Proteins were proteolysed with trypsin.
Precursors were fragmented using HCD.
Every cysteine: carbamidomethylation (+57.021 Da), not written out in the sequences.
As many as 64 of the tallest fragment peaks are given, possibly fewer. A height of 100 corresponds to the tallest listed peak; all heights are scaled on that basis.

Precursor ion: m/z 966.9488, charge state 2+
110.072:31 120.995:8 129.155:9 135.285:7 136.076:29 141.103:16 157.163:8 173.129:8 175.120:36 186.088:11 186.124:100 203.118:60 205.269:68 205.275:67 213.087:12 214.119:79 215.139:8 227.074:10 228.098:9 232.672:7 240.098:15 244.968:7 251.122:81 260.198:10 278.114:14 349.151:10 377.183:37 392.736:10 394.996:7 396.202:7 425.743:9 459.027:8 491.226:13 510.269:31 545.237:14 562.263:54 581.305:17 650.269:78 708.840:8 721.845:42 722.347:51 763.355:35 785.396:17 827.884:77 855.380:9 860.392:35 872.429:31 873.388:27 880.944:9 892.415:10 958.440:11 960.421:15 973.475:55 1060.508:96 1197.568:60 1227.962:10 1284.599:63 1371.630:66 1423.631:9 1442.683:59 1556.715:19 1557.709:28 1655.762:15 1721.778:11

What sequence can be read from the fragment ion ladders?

The neutral mass calculated from the precursor m/z 966.9488 and charge 2+ is 1931.883 Da.

y series read C-terminus first; origin at water plus a proton (19.018):
y1 175.120: +156.102 = R
y(n) 510.269: +335.149 = a gap (residues unknown)
y(n) 581.305: +71.036 = A
y(n) 785.396: +204.091 = perhaps F + G (order unknown)
y(n) 872.429: +87.033 = S
y(n) 973.475: +101.046 = T
y(n) 1060.508: +87.033 = S
y(n) 1197.568: +137.060 = H
y(n) 1284.599: +87.031 = S
y(n) 1371.630: +87.031 = S
y(n) 1442.683: +71.053 = A
y(n) 1556.715: +114.032 = N
Intact peptide (MH+) less the final y ion: 376.18 = a gap (residues unknown)

From a start of one proton (1.007), the b ions read from the N-terminal end:
b2 214.119: +213.112 = perhaps G + R, or N + V (order unknown)
b3 377.183: +163.064 = Y
b4 491.226: +114.043 = N
b5 562.263: +71.037 = A
b(n) 873.388: +311.125 = a gap (residues unknown)
b(n) 960.421: +87.033 = S
b(n) 1423.631: +463.210 = a gap (residues unknown)

Together the steps give {213.112}YNASSHSTS{204.091}A{335.149}R, with each open stretch written as its mass.

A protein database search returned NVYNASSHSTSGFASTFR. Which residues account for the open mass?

- NV: calculated 213.111, observed 213.112
- GF: calculated 204.090, observed 204.091
- STF: calculated 335.148, observed 335.149
The peptide's calculated mass is 1931.876 Da.

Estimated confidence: 0.99
What each peak is: 110.072 immonium H, 136.076 immonium Y, 175.120 y1, 186.088 internal NA, 186.124 a2, 214.119 b2, 278.114 internal YN, 349.151 internal YNA, 377.183 b3, 491.226 b4, 510.269 y4, 545.237 b5-NH3, 562.263 b5, 581.305 y5, 721.845 y14²⁺, 722.347 y14²⁺ iso1, 785.396 y7, 855.380 b8-H2O, 860.392 y16²⁺, 872.429 y8, 873.388 b8, 958.440 parent-NH3²⁺, 960.421 b9, 973.475 y9, 1060.508 y10, 1197.568 y11, 1284.599 y12, 1371.630 y13, 1423.631 b14, 1442.683 y14, 1556.715 y15, 1557.709 y15 iso1